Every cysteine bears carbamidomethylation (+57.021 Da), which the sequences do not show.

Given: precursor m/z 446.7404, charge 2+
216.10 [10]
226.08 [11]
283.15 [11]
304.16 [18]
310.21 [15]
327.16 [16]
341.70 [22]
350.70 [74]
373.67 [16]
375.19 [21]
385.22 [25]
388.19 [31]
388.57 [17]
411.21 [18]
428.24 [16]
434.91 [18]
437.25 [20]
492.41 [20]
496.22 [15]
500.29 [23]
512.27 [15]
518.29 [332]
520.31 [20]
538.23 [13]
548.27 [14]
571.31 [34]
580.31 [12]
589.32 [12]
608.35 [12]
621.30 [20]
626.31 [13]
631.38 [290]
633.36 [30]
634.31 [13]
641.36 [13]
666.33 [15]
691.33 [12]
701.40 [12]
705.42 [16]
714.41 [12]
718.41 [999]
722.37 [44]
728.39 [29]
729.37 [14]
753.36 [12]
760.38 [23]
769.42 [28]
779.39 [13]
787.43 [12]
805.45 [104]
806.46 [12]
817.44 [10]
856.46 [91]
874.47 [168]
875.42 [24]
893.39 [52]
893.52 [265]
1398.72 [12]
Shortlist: {"SSSLK(+86.04)ER": 0.90}
Mods: hydroxyisobutyrylation on K5
Calculated monoisotopic mass: 891.4662 Da
Error: +0.1 ppm
Share of listed intensity explained: 59%
Bonds covered: 5 of 6
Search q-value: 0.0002
Protein match: LIM domain and actin-binding protein 1 (Lima1, Q9ERG0)
Measured neutral mass: 891.466 Da
Residues the ladder does not order: E6-R7
Ions assigned:
- y2 +ER, 304.16
- y3 +K(+86.04), 518.29
- y4 +L, 631.38
- y5 +S, 718.41
- y6 +S, 805.45
- b4, 375.19
- b5 +K(+86.04), 589.32
- y5-H2O++, 350.70
- y6-H2O, 787.43
- b5-H2O, 571.31

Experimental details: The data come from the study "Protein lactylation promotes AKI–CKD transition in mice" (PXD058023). The sample was taken from Mus musculus. Recorded for this sample: material: kidney. Proteins were cut into peptides with trypsin. Measured on timsTOF Pro. Fragment m/z values are singly charged equivalents where a charge could be assigned, and as recorded otherwise.